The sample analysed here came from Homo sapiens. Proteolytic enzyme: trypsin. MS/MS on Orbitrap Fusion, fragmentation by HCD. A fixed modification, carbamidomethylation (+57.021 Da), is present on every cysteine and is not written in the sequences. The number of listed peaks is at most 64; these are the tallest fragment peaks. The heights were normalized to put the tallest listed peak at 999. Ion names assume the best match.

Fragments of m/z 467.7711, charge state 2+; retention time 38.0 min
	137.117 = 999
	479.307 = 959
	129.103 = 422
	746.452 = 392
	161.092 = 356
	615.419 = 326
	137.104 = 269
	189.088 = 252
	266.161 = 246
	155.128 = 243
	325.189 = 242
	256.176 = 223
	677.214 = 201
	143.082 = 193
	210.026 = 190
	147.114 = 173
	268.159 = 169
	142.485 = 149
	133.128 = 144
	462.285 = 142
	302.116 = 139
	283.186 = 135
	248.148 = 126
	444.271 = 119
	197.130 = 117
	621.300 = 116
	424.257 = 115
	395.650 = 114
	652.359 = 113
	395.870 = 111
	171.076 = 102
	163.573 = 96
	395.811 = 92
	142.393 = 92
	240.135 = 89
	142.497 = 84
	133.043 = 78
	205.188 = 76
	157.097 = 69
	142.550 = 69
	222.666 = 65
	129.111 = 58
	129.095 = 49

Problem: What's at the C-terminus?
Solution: Residue: lysine (K).

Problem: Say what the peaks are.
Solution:
155.13 → y1
283.19 → y2
479.31 → y4
615.42 → y5
746.45 → y6
424.26 → y7^2
189.09 → b2
652.36 → b6
137.12 → y1-18
266.16 → y2-17
462.29 → y4-17
171.08 → b2-18
302.12 → b3-18
161.09 → a2
197.13 → internal PV
268.16 → internal MK[Label:13C(6)15N(2)]
325.19 → internal PVQ

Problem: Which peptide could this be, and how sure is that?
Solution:
  STMK[Label:13C(6)15N(2)]PVQK[Label:13C(6)15N(2)]: 99%

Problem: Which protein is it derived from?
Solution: Endoplasmic reticulum chaperone BiP (HSPA5, P11021), residues 337 to 344.

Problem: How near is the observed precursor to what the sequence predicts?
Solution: Compared with the calculated m/z (467.7717), the error amounts to -1.3 ppm.